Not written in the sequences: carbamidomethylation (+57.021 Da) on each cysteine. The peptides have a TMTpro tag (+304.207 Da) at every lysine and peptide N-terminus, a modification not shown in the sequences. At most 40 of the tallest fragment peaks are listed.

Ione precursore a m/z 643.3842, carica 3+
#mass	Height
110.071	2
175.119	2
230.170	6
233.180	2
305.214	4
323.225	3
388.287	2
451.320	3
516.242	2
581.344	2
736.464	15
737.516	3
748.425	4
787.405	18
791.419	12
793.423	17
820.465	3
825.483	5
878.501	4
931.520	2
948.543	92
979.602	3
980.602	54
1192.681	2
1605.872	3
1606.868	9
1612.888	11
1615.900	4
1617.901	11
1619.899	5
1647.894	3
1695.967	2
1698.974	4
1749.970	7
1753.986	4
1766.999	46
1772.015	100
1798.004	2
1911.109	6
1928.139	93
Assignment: KGADPDREK (strong)
Mods: only the fixed ones | Formula: C65[13C]21H145N17[15N]6O25 | Calculated monoisotopic mass: 1927.1309 Da | Precursor mass error: -0.0 ppm | Backbone bonds with an ion: 4 of 8 | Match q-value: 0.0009 | Precursor neutral mass: 1927.131 Da
Labelled peaks:
305.214,cleaved tag
451.320,y1
736.464,y3
737.516,b1
931.520,y5-NH3
948.543,y5
980.602,b4
1192.681,b6
1928.139,p

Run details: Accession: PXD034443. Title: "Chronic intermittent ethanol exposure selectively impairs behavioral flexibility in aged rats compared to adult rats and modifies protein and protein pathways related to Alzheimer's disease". The sample is from Rattus norvegicus. The sample: material: hippocampus; time: young adult (8 weeks old at start); tmt mix: ethanol gavage and water gavage rats; fraction: 5. Protein cleavage by trypsin. Mass spectrometer used: Q Exactive HF.